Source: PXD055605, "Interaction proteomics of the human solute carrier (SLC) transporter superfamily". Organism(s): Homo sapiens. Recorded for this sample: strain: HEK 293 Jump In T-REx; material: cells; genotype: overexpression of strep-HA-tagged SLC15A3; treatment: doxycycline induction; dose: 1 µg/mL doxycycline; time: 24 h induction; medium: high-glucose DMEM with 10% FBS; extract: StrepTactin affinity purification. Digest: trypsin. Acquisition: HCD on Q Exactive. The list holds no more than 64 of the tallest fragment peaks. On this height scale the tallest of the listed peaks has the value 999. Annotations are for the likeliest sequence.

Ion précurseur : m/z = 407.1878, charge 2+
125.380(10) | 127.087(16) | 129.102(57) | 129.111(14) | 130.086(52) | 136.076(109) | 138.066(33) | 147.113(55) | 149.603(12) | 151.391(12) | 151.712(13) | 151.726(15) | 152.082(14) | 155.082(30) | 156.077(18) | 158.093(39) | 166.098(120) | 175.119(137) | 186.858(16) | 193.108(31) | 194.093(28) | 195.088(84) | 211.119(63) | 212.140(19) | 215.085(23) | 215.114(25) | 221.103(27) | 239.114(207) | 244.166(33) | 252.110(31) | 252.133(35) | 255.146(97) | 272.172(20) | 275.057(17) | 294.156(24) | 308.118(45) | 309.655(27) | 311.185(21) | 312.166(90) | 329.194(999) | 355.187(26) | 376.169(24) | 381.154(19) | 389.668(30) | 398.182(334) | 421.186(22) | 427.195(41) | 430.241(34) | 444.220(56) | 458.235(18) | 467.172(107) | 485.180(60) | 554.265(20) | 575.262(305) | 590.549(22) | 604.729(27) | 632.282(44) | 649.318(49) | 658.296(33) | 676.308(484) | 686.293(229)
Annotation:
| m/z | ion |
|---|---|
| 175.119 | y_1 +R |
| 272.172 | y_2 +P |
| 329.194 | y_3 +G |
| 444.220 | y_4 +D |
| 575.262 | y_5 +M |
| 676.308 | y_6 +T |
| 239.114 | b_2 +HT |
| 485.180 | b_4 +MD |
| 158.093 | y_1-NH3 |
| 255.146 | y_2-NH3 |
| 311.185 | y_3-H2O |
| 312.166 | y_3-NH3 |
| 427.195 | y_4-NH3 |
| 658.296 | y_6-H2O |
| 221.103 | b_2-H2O |
| 467.172 | b_4-H2O |
| 211.119 | a_2 |
| 398.182 | p-H2O++ |
| 127.087 | int(GP-CO) |
| 155.082 | int(GP) |
Best candidate: HTMDGPR (0.99)
Calculated mass: 812.3599 Da; Mass error: +1.4 ppm; Intensity explained: 67%; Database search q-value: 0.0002; Protein match: Heparan sulfate 2-O-sulfotransferase 1 (HS2ST1, Q7LGA3); Residues: 57-63